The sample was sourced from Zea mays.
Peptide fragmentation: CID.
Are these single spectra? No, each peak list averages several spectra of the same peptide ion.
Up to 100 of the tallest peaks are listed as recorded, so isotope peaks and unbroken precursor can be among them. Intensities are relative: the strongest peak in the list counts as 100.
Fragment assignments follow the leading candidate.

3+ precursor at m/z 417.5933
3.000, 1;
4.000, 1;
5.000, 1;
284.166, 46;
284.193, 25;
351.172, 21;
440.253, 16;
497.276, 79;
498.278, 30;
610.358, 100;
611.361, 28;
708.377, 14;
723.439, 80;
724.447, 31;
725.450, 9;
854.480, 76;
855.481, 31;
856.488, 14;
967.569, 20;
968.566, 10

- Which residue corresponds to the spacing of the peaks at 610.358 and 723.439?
  The peaks are 113.081 apart, matching leucine or isoleucine (L/I) with residue mass 113.084.

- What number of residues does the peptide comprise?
  Residue count: 12.

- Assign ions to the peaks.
  610.358 y6; 723.439 y7; 497.276 y5; 854.480 y8; 284.166 y2; 855.481 y8 M+1; 724.447 y7 M+1; 498.278 y5 M+1; 611.361 y6 M+1; 284.193 b3; 351.172 internal-GGVH; 440.253 y4; 856.488 y8 M+2; 725.450 y7 M+2

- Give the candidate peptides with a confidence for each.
  AVLLMLLGGVHK
Probability: 99%
Other contenders: none close

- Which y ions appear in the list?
  y2, y4, y5, y6, y7 and y8.

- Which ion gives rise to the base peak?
  m/z 610.358 is identified as y6, representing the last 6 residues (LGGVHK), charge 1+.

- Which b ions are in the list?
  b3.